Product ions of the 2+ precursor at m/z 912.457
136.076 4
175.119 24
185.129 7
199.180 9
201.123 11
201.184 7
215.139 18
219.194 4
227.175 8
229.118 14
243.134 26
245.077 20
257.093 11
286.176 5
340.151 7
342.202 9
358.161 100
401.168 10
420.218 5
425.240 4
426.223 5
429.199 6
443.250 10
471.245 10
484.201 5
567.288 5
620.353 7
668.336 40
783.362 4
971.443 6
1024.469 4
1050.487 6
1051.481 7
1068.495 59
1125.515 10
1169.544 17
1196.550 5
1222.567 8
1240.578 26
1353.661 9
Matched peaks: 175.12 y1 +R | 420.22 y4 +SSA | 567.29 y5 +F | 668.34 y6 +T | 783.36 y7 +D | 971.44 y9 +ST | 1068.50 y10 +P | 1169.54 y11 +T | 1240.58 y12 +A | 1353.66 y13 +L | 243.13 b2 +IE | 358.16 b3 +D | 471.25 b4 +L | 1050.49 y10-H2O | 1222.57 y12-H2O | 340.15 b3-H2O | 215.14 a2 | 443.25 a4 | 185.13 int. LA | 199.18 int. LL-CO | 201.12 int. DL-CO | 227.18 int. LL | 229.12 int. DL | 245.08 int. ED | 286.18 int. LAT | 342.20 int. DLL | 401.17 int. PSTD
First choice: IEDLLATPSTDTFSSAR
P(correct): 0.99
Modifications: none; Intensity explained: 86%; Organism: Phaeodactylum tricornutum; Observed mass: 1822.899 Da

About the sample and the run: Biological source: Phaeodactylum tricornutum. Recorded for this sample: material: cells. Digested with trypsin. Which instrument? LTQ Orbitrap Velos.